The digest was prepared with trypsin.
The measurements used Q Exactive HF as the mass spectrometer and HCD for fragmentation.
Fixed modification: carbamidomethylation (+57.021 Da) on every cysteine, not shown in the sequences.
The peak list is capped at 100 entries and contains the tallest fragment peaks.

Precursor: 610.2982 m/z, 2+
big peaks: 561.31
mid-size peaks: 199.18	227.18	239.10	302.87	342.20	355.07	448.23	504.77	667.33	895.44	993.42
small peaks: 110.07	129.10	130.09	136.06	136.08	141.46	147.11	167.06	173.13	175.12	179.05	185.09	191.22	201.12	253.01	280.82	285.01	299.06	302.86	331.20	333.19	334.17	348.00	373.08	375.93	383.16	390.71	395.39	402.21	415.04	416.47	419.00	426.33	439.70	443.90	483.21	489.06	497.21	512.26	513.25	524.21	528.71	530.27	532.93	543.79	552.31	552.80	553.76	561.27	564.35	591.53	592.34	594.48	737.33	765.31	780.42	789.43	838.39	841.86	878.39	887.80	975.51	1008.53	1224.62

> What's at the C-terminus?
K (lysine).

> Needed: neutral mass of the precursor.
1218.582 Da, calculated as (m/z − 1.00728) × 2.

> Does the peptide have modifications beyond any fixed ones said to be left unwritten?
Yes, the peptide has phosphorylation on S7.

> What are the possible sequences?
LLDLHQS(+79.97)WK
Est. probability: 0.99

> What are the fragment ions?
* 110.07 = imm(H)
* 129.10 = y(1)-H2O+
* 130.09 = y(1)-NH3+
* 147.11 = y(1)+
* 199.18 = a(2)+
* 227.18 = b(2)+
* 333.19 = y(2)+
* 334.17 = y(5)-H3PO4++
* 342.20 = b(3)+
* 383.16 = y(5)++
* 390.71 = y(6)-H3PO4++
* 402.21 = y(3)-H3PO4+
* 439.70 = y(6)++
* 448.23 = y(7)-H3PO4++
* 497.21 = y(7)++
* 504.77 = y(8)-H3PO4++
* 530.27 = y(4)-H3PO4+
* 553.76 = y(8)++
* 561.31 = prec-H3PO4++
* 564.35 = a(5)+
* 592.34 = b(5)+
* 667.33 = y(5)-H3PO4+
* 765.31 = y(5)+
* 780.42 = y(6)-H3PO4+
* 789.43 = b(7)-H3PO4+
* 878.39 = y(6)+
* 895.44 = y(7)-H3PO4+
* 975.51 = b(8)-H3PO4+
* 993.42 = y(7)+
* 1008.53 = y(8)-H3PO4+

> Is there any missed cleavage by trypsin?
No site was missed.

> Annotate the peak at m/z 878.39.
m/z 878.39: y(6)+, the last 6 residues (LHQSWK), charge 1+.

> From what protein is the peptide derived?
Geranylgeranyl transferase type-1 subunit beta (PGGT1B, P53609), residues 354 to 362.